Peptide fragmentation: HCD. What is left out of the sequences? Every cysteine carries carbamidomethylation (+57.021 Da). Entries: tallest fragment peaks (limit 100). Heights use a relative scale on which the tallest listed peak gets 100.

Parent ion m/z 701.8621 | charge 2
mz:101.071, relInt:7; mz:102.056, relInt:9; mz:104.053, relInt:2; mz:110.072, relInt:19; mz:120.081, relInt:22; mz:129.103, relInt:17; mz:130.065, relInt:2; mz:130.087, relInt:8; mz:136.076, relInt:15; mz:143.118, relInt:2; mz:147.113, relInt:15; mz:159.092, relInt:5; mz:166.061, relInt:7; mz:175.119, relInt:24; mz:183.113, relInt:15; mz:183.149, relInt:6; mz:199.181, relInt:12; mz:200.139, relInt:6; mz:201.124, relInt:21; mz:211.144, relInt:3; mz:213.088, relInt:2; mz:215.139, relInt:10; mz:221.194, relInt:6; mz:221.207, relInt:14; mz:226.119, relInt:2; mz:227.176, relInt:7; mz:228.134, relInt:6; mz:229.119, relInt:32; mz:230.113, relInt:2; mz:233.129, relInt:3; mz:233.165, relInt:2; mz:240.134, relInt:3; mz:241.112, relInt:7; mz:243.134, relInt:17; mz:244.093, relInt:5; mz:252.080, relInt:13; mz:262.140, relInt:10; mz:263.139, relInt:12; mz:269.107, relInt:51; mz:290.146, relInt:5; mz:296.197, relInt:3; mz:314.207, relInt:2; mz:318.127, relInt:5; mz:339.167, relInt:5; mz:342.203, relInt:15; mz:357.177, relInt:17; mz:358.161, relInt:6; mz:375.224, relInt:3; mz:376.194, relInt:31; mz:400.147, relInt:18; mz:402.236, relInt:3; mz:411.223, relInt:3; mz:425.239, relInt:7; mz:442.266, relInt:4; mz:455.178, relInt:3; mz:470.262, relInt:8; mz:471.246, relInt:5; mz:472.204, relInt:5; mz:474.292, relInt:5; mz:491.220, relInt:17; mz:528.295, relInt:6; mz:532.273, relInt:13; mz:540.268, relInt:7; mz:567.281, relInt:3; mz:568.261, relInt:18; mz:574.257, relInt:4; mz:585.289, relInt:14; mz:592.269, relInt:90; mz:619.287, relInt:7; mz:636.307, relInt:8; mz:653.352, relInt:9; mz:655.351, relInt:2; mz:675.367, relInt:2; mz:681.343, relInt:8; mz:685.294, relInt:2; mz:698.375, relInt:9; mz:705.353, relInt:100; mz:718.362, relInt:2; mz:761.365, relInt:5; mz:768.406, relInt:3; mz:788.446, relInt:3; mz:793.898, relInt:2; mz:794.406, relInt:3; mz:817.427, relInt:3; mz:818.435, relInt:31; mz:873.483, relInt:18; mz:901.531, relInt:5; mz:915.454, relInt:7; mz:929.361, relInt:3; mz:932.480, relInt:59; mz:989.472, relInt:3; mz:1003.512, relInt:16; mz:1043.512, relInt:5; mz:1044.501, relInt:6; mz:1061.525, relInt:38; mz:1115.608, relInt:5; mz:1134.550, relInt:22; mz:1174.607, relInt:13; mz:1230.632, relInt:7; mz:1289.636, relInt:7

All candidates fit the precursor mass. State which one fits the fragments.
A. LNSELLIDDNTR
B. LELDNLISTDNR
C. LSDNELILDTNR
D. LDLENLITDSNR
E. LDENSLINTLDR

D, which is LDLENLITDSNR. How many b and y ions match? 3 for A, 10 for B, 3 for C, 15 for D and 7 for E.

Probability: 99%
Ions assigned: 102.056 [E immonium] | 175.119 [y1] | 199.181 [internal-LI-CO] | 200.139 [internal-NL-CO] | 201.124 [a2] | 215.139 [internal-IT] | 227.176 [internal-LI] | 228.134 [internal-NL] | 229.119 [b2] | 243.134 [internal-LE] | 244.093 [internal-EN] | 314.207 [a3] | 339.167 [internal-LEN-H2O] | 342.203 [b3] | 357.177 [internal-LEN] | 358.161 [internal-DLE] | 376.194 [y3] | 442.266 [internal-NLIT] | 470.262 [internal-LENL] | 471.246 [b4] | 472.204 [internal-DLEN] | 491.220 [y4] | 567.281 [b5-H2O] | 568.261 [b5-NH3] | 574.257 [y5-H2O] | 585.289 [b5] | 592.269 [y5] | 681.343 [b6-NH3] | 698.375 [b6] | 705.353 [y6] | 818.435 [y7] | 915.454 [y8-NH3] | 932.480 [y8] | 1043.512 [y9-H2O] | 1044.501 [y9-NH3] | 1061.525 [y9] | 1174.607 [y10] | 1289.636 [y11]